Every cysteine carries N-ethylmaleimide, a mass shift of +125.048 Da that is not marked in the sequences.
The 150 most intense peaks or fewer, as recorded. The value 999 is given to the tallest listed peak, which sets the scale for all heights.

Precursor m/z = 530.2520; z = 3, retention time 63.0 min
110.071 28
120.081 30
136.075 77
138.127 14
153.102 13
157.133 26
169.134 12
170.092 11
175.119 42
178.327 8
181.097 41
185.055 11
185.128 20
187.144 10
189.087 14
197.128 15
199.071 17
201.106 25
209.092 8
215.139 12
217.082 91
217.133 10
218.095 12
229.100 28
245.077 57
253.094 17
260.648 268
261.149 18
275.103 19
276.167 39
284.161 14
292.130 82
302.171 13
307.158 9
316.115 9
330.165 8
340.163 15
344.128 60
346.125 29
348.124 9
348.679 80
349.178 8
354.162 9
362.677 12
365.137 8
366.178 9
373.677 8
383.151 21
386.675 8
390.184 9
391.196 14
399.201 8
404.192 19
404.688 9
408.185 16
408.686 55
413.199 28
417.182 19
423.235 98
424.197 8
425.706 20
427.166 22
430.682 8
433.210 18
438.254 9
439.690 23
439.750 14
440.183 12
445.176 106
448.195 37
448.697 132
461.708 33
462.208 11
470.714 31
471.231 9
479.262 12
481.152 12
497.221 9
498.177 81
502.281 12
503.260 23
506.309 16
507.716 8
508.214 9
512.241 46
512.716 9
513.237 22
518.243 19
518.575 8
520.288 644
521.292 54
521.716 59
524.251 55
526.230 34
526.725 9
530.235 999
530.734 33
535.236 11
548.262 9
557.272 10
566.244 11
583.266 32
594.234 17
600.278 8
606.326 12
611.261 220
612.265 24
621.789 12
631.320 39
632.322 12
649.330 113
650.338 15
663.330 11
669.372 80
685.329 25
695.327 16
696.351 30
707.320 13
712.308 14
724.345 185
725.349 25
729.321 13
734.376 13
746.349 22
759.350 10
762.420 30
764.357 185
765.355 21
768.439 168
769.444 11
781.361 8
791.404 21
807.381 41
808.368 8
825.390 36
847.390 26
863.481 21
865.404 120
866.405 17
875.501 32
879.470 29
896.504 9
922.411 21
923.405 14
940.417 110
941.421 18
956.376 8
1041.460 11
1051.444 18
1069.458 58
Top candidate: NMHDLLTDEPFTR
Probability correct: 99%
Modified residues: none
Monoisotopic mass: 1587.7351 Da
Precursor error: -0.6 ppm
Matched intensity: 54%
Backbone bonds with an ion: 10 of 12
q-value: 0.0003
Measured neutral mass: 1587.734 Da
Residues the ladder does not order: N1-H3
Fragment annotation: 110.07 [imm H], 120.08 [imm F], 175.12 [y1], 187.14 [LT-CO internal], 189.09 [TD-CO internal], 197.13 [LT-H2O internal], 199.07 [TD-H2O internal], 215.14 [LT internal], 217.08 [TD internal], 218.10 [a2], 245.08 [DE internal], 253.09 [HD internal], 260.65 [y4(2+)], 261.15 [y4(2+)+i], 276.17 [y2], 330.17 [LTD internal], 346.13 [TDE internal], 354.16 [b6-NH3(2+)], 362.68 [b6(2+)], 365.14 [b3-H2O], 366.18 [HDL internal], 373.68 [y6-H2O(2+)], 383.15 [b3], 404.19 [b7-H2O(2+)], 404.69 [b7-NH3(2+)], 413.20 [b7(2+)], 423.24 [y3], 424.20 [y7-H2O(2+)], 433.21 [y7(2+)], 461.71 [b8-H2O(2+)], 462.21 [b8-H2O(2+)+i], 470.71 [b8(2+)], 479.26 [HDLL internal], 481.15 [b4-NH3], 497.22 [MHDL internal], 498.18 [b4], 502.28 [y4-H2O], 503.26 [y4-NH3], 520.29 [y4], 521.29 [y4+i], 524.25 [p-H2O(3+)], 526.23 [b9-H2O(2+)], 526.73 [b9-NH3(2+)], 535.24 [b9(2+)], 583.27 [a5], 594.23 [b5-NH3], 611.26 [b5], 612.27 [b5+i], 631.32 [y5-H2O], 632.32 [y5-H2O+i], 649.33 [y5], 650.34 [y5+i], 663.33 [y11-H2O(2+)], 696.35 [a6], 707.32 [b6-NH3], 724.35 [b6], 725.35 [b6+i], 746.35 [y6-H2O], 764.36 [y6], 765.36 [y6+i], 807.38 [b7-H2O], 808.37 [b7-NH3], 825.39 [b7], 847.39 [y7-H2O], 865.40 [y7], 866.41 [y7+i], 922.41 [b8-H2O], 940.42 [b8], 941.42 [b8+i], 1051.44 [b9-H2O], 1069.46 [b9]

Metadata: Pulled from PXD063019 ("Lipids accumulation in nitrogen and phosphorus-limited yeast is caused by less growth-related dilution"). Species in the dataset: Yarrowia lipolytica and Rhodotorula toruloides. The sample: strain: IFO0880; material: cells; method: label-free data-dependent acquisition, Orbitrap Fusion Lumos. Enzymatic digestion was performed using trypsin. Fragmentation technique: HCD.